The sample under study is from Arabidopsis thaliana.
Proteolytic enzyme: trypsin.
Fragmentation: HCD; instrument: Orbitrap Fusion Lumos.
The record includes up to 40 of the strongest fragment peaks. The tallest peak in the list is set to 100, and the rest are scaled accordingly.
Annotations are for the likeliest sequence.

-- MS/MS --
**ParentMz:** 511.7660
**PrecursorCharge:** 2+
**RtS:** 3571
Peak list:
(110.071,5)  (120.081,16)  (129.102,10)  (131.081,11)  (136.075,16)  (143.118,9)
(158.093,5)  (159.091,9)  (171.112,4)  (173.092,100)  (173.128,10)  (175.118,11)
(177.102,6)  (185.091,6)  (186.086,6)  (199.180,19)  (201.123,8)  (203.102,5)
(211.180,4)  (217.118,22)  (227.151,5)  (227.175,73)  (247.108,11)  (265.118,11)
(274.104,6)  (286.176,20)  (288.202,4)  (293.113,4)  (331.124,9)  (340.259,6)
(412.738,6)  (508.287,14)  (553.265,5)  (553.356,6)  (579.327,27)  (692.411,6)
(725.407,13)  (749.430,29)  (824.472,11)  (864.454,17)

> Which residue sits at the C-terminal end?
Arginine [R].

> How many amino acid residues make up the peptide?
Length: 9 residues.

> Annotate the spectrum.
175.118  y1 +R
508.287  y4 +GLY
579.327  y5 +A
692.411  y6 +I
749.430  y7 +G
864.454  y8 +D
274.104  b2 +[+57.0215]-TD
331.124  b3 +G
158.093  y1-NH3
131.081  a1
136.075  imm Y

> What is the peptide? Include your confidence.
[+57.0215]-TDGIAGLYR (strong)

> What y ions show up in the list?
y1, y4, y5, y6, y7 and y8.

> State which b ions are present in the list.
b2 and b3.

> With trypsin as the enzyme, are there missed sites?
No, none.